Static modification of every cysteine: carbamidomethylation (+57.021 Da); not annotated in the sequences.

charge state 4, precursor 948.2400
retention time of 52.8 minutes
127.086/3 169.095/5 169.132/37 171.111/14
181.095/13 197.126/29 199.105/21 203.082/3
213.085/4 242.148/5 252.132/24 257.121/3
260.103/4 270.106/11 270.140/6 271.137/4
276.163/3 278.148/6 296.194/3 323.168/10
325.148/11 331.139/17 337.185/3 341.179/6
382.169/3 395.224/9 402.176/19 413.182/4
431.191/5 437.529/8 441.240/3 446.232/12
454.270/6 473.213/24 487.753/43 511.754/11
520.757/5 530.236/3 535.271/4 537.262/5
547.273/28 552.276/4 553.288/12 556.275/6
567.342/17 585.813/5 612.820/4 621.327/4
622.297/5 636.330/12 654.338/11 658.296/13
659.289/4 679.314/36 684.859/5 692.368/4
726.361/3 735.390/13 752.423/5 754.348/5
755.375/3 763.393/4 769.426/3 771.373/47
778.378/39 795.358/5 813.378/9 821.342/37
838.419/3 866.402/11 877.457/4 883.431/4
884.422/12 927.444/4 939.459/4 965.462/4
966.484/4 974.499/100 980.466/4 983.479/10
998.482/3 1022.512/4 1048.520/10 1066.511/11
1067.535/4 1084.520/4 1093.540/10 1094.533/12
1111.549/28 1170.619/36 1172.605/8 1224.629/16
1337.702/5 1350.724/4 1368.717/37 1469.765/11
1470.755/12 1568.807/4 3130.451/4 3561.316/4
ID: AMQAAGQIPATALLPTMTPDGLAVTPTPVPVVGSQMTR selected as M+1
ID confidence: probable
Chemical formula: C165H278N44O51S3
Calculated mass: 3787.9675 Da
Explained intensity: 69%
Protein's organism: Homo sapiens
Observed mass: 3788.931 Da (M+1 peak)
Order not fixed by the main ion series: A1-M2, P9-A10, T11-A12, P15-A23, P28-V29, Q35-M36, T37-R38
Annotation: 276.163 (y2) | 535.271 (y4) | 622.297 (y5) | 679.314 (y6) | 778.378 (y7) | 877.457 (y8) | 974.499 (y9) | 487.753 (y9^2+) | 1170.619 (y11) | 585.813 (y11^2+) | 636.330 (y12^2+) | 1368.717 (y13) | 684.859 (y13^2+) | 1469.765 (y14) | 735.390 (y14^2+) | 1568.807 (y15) | 203.082 (b2) | 331.139 (b3) | 402.176 (b4) | 473.213 (b5) | 530.236 (b6) | 658.296 (b7) | 771.373 (b8) | 939.459 (b10) | 1111.549 (b12) | 1224.629 (b13) | 1337.702 (b14) | 1350.724 (y13-H2O) | 754.348 (b8-NH3) | 1022.512 (b11-H2O) | 1093.540 (b12-H2O) | 1094.533 (b12-NH3) | 169.095 (int(PA)) | 169.132 (int(PV-CO)) | 171.111 (int(GL)) | 181.095 (int(PT-H2O)) | 197.126 (int(PV)) | 199.105 (int(PT)) | 213.085 (int(PD)) | 242.148 (int(QI)) | 252.132 (int(PAT-H2O)) | 257.121 (int(AGQ)) | 260.103 (int(MQ)) | 270.106 (int(PDG)) | 270.140 (int(PAT)) | 271.137 (int(QAA)) | 296.194 (int(VPV)) | 341.179 (int(PATA)) | 395.224 (int(PTPV)) | 431.191 (int(PTMT)) | 567.342 (int(PATALL))

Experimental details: Taxon: Homo sapiens. The enzyme used for digestion was trypsin. Which fragmentation method? HCD.